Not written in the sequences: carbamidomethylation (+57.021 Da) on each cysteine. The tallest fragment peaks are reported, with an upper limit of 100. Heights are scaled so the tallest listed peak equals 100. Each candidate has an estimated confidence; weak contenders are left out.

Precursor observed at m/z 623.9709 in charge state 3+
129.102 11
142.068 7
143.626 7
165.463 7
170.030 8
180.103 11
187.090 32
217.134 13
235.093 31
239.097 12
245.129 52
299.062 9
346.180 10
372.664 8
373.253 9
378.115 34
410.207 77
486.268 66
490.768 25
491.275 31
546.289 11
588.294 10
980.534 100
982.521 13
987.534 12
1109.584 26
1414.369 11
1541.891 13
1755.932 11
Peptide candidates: {"MMDLNGVEPFLHPVDR": "90%"}
Calculated mass: 1868.8913 Da; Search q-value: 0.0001; Protein: Uncharacterized protein LOC113493035 (LOC113493035, A0A7E5VE98); Position in protein: 486-501; Protein's organism: Trichoplusia ni; Neutral mass: 1868.891 Da; Order not shown by the fragments: M1-D3, L4-V7, P9-H12, P13-R16
What each peak is:
217.134 internal PF-CO
235.093 a2
245.129 internal PF
378.115 b3
486.268 y4
490.768 y8^2
546.289 y9-H2O^2
980.534 y8
1109.584 y9

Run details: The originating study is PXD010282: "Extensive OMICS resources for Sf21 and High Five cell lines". Species in the dataset: Spodoptera frugiperda and Trichoplusia ni. Conditions of this sample: strain: High Five; material: cells; extract: tryptic peptides, high pH reversed-phase prefractionated; method: MaxQuant Andromeda peak list, HCD FTMS. Peptides were produced with trypsin as the protease. These are deconvoluted peaks, so an ion of higher charge, the precursor included, can appear at its 1+ m/z.